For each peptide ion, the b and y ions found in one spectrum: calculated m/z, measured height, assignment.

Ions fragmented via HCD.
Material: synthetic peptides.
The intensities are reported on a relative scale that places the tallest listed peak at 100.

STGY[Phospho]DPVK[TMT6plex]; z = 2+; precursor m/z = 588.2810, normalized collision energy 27
189.087 6 b2
246.108 3 b3
344.216 4 y4++
376.276 44 y1
475.344 8 y2
489.138 22 b4
494.241 24 y6++
544.765 10 y7++
572.397 100 y3
604.165 43 b5
687.424 35 y4
800.286 6 b7
930.453 6 y5
987.475 10 y6

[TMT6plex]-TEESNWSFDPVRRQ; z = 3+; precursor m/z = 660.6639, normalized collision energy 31
328.204 100 y5++
460.260 1 b2
589.303 2 b3
676.335 1 b4
696.344 2 y11++
790.378 4 b5
1325.585 7 b9

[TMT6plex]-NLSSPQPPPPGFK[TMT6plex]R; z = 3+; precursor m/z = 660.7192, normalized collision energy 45
175.119 17 y1
344.213 58 b1
417.263 6 y5++
457.297 43 b2
465.790 21 y6++
514.316 21 y7++
532.377 2 y2
544.329 60 b3
562.843 5 y8++
631.361 100 b4
679.445 2 y3
736.467 5 y4
833.519 27 y5
856.473 28 b6
930.572 37 y6
1027.625 29 y7
1124.678 18 y8
1349.789 2 y10

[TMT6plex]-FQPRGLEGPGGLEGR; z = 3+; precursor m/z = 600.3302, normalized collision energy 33
175.119 17 y1
232.140 100 y2
343.185 20 y7++
361.183 5 y3
371.696 9 y8++
377.239 10 b1
379.729 27 b4++
408.240 5 b5++
464.782 5 b6++
474.267 3 y4
505.297 23 b2
529.303 51 b7++
531.289 5 y5
557.814 16 b8++
588.310 8 y6
606.340 2 b9++
634.851 5 b10++
647.847 7 y13++
663.362 23 b11++
685.363 9 y7
711.876 5 y14++
719.904 17 b12++
742.384 21 y8
784.425 42 b13++
812.936 9 b14++
871.427 5 y9
984.511 1 y10
1041.532 5 y11

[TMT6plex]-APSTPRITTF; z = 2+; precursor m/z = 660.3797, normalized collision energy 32
166.086 4 y1
267.134 6 y2
301.207 50 b1
398.260 2 b2
420.250 12 b6++
476.793 2 b7++
485.292 3 b3
510.280 2 y9++
527.316 5 b8++
577.840 8 b9++
586.340 25 b4
637.367 2 y5
734.420 9 y6
835.467 3 y7
922.499 5 y8
1019.552 100 y9

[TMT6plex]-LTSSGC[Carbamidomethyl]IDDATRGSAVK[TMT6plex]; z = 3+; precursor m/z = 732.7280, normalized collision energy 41
343.254 61 b1
376.276 71 y1
423.772 6 y6++
444.302 29 b2
474.295 3 y7++
475.344 27 y2
509.814 100 y8++
531.334 19 b3
546.381 20 y3
567.327 69 y9++
618.366 20 b4
624.841 3 y10++
633.413 15 y4
675.387 27 b5
681.383 4 y11++
690.435 49 y5
753.875 3 b12++
761.398 2 y12++
789.909 7 y13++
833.425 4 y14++
835.418 35 b6
876.941 7 y15++
910.954 4 b16++
927.465 14 y16++
948.502 7 b7
1018.621 6 y8
1063.529 19 b8
1133.648 3 y9
1178.556 18 b9
1248.675 2 y10

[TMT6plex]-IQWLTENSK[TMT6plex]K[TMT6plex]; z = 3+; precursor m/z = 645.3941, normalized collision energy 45
343.254 82 b1
367.270 2 y2++
376.276 44 y1
410.786 5 y3++
467.808 8 y4++
471.313 100 b2
532.329 3 y5++
582.853 6 y6++
657.392 38 b3
732.435 4 y8++
733.534 6 y2
770.476 18 b4
796.464 1 y9++
820.566 8 y3
871.524 9 b5
934.609 8 y4
1000.567 6 b6
1063.651 6 y5
1114.609 4 b7
1164.699 11 y6
1201.641 3 b8
1277.783 6 y7
1463.862 2 y8

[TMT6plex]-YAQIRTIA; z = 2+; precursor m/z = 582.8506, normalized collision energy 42
203.139 6 y2
393.234 29 b1
431.261 28 b5++
460.288 11 y4
464.271 51 b2
481.785 11 b6++
538.327 4 b7++
573.372 7 y5
592.329 100 b3
701.430 9 y6
705.413 28 b4
772.468 20 y7

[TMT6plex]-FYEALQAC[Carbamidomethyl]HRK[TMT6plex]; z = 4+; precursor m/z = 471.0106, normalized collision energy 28
300.839 1 y5+++
335.222 1 y3++
343.526 2 y6+++
376.276 4 y1
377.239 6 b1
381.220 6 y7+++
404.899 3 y8+++
415.237 6 y4++
450.755 72 y5++
514.785 100 y6++
540.302 20 b2
571.327 36 y7++
606.845 19 y8++
669.345 26 b3
671.367 3 y9++
740.382 32 b4
853.466 4 b5

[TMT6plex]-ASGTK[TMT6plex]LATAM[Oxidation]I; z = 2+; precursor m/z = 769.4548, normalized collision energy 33
279.137 12 y2
301.207 22 b1
350.174 4 y3
388.239 9 b2
445.261 3 b3
451.222 2 y4
452.287 15 b5++
508.829 25 b6++
522.259 1 y5
544.347 51 b7++
546.308 5 b4
594.871 70 b8++
630.390 100 b9++
703.908 51 b10++
903.566 6 b5
992.601 1 y7
1016.650 5 b6
1087.688 9 b7
1150.670 1 y9
1188.735 5 b8
1237.702 5 y10
1259.772 3 b9

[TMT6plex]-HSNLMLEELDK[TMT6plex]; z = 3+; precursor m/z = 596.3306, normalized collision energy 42
184.118 3 b1++
227.634 4 b2++
284.656 100 b3++
341.198 77 b4++
367.229 20 b1
376.276 87 y1
406.718 8 b5++
454.261 13 b2
463.260 2 b6++
491.303 57 y2
568.304 63 b3
604.387 25 y3
681.388 54 b4
733.429 14 y4
812.429 31 b5
862.472 9 y5
925.513 4 b6
975.556 3 y6
1054.555 2 b7

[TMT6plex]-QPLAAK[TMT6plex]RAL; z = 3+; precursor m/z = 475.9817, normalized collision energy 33
132.102 3 y1
203.139 4 y2
358.229 65 b1
359.240 11 y3
394.271 2 y5++
429.790 2 y6++
455.282 2 b2
486.332 2 y7++
534.352 20 b6++
534.858 100 y8++
568.366 15 b3
639.403 20 b4
710.440 2 b5
858.572 1 y6
1068.709 4 y8

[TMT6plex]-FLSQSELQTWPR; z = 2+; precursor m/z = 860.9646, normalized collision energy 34
175.119 20 y1
272.172 46 y2
377.239 100 b1
458.251 19 y3
490.323 46 b2
559.299 12 y4
577.355 25 b3
687.357 10 y5
705.413 27 b4
792.445 24 b5
800.441 36 y6
921.488 71 b6
929.484 8 y7
1016.516 22 y8
1034.572 32 b7
1144.575 14 y9
1162.631 22 b8
1231.607 42 y10
1263.678 12 b9
1344.691 36 y11
1449.758 2 b10
1546.810 10 b11